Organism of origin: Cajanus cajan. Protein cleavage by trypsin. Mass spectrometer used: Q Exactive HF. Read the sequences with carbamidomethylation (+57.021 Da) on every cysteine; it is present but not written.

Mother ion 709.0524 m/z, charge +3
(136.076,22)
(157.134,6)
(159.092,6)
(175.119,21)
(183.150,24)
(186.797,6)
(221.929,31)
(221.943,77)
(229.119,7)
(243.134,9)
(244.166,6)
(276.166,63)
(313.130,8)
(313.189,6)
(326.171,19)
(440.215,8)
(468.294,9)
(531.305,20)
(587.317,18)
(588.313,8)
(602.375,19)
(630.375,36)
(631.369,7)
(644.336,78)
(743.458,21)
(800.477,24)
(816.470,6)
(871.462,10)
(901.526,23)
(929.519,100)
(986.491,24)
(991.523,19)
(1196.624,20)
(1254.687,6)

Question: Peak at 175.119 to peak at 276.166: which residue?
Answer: With a residue mass of 101.048, threonine (T) matches the gap of 101.047.

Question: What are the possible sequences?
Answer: {"RIFNVLGEPIDNLGPVDTR": "almost certain, 99%"}

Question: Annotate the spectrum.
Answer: b(8) = 929.519, y(6) = 644.336, y(2) = 276.166, b(5) = 630.375, y(9) = 986.491, b(7) = 800.477, a(8) = 901.526, b(6) = 743.458, y(1) = 175.119, b(4) = 531.305, y(11) = 1196.624, internal PID = 326.171, a(5) = 602.375, y(5) = 587.317, y(8) = 871.462, internal PIDN = 440.215, internal ID = 229.119, b(11) = 1254.687

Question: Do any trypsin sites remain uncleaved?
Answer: n = 1; after R1.

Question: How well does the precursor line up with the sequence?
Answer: The calculated m/z comes out at 709.0515, for an error of +1.2 ppm.

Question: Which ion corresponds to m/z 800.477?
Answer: At m/z 800.477: b(7), corresponding to the first 7 residues (RIFNVLG), charge 1+.